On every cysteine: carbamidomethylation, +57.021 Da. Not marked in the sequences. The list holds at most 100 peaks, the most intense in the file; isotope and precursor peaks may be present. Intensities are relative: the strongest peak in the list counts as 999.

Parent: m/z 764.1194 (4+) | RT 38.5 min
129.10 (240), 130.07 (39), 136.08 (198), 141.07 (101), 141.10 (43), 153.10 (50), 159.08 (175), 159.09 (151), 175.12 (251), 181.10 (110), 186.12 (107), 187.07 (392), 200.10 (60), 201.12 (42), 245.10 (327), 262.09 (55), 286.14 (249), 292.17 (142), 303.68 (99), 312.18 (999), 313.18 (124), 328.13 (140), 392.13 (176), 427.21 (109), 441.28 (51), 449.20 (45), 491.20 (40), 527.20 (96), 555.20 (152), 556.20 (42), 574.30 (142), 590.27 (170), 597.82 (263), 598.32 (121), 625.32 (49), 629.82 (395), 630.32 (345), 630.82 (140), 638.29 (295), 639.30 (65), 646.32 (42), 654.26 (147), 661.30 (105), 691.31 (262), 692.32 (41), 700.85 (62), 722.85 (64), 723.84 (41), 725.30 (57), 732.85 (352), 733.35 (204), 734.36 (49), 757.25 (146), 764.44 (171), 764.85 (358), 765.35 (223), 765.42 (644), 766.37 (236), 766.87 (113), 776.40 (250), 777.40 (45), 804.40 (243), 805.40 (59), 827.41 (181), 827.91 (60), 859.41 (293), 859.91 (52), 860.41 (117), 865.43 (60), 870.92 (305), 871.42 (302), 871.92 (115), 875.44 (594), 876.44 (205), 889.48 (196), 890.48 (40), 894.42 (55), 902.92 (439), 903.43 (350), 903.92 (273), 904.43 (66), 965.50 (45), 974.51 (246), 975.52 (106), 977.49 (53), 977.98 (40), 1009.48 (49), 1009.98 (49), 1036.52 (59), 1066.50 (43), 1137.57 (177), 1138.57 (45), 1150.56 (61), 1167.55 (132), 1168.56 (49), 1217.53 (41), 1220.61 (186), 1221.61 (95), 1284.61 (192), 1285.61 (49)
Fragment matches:
175.12,y1+
638.29,y6+
629.82,y11++
722.85,y13++
766.37,y14++
859.41,y15++
902.92,y16++
1009.48,y18++
187.07,b2+
286.14,b3+
449.20,b4+
776.40,b7+
889.48,b8+
1036.52,b9+
1150.56,b10+
625.32,b11++
574.30,y6-CH4SO+
597.82,y11-CH4SO++
827.41,y15-CH4SO++
870.92,y16-CH4SO++
894.42,y16-NH3++
977.49,y18-CH4SO++
159.08,a2+
441.28,KAQI internal
136.08,imm Y
159.09,imm W
598.32,y11-CH4SO++ isotope
630.32,y11++ isotope
630.82,y11++ 2nd isotope
639.30,y6+ isotope
766.87,y14++ isotope
777.40,b7+ isotope
827.91,y15-CH4SO++ isotope
859.91,y15++ isotope
871.42,y16-CH4SO++ isotope
871.92,y16-CH4SO++ 2nd isotope
890.48,b8+ isotope
903.43,y16++ isotope
903.92,y16++ 2nd isotope
904.43,y16++ 3rd isotope
977.98,y18-CH4SO++ isotope
1009.98,y18++ isotope
Matches:
- GEVYKAQIM[+15.9949]NVSWSADHRVIDGATM[+15.9949]SR (99%)
Elemental formula: C129H205N39O43S2; Theoretical neutral mass: 3052.4495 Da; Precursor mass error: -0.3 ppm; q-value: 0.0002; Source protein: Lipoamide acyltransferase component of branched-chain alpha-keto acid dehydrogenase complex, mitochondrial (DBT, P11182); Protein positions: 436-462; Species: Homo sapiens; Observed mass: 3052.448 Da

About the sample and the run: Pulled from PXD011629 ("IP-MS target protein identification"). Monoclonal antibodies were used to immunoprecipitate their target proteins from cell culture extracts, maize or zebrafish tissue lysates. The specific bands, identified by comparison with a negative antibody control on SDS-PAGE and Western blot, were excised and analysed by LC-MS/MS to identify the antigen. The sample: material: SDS-PAGE gel band of immunoprecipitate; treatment: immunoprecipitation with monoclonal antibody; extract: antibody pull-down, in-gel digest. Digested with trypsin. The fragments were produced by HCD.